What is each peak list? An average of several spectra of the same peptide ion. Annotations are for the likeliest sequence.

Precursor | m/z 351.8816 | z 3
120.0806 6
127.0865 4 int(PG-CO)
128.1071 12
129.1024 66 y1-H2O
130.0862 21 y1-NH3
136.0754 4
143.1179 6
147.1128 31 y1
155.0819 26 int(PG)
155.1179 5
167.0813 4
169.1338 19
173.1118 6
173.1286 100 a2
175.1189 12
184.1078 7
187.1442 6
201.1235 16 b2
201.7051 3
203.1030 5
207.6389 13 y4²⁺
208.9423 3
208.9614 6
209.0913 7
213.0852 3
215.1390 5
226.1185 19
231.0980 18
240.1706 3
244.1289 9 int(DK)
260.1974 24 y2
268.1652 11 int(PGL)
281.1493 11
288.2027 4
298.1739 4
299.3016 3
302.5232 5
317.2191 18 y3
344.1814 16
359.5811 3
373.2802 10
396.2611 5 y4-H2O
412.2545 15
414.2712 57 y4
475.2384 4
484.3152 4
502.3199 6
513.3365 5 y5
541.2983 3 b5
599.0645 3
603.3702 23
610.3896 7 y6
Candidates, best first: {"SLDKPVPGLK": "99%"}
Calculated monoisotopic mass: 1052.6230 Da
Protein: Cytochrome bd-II ubiquinol oxidase subunit 1 (appC, P26459)
Location: 299-308
Taxon: Escherichia coli

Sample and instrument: This sample is of Escherichia coli origin. The fragmentation method was HCD.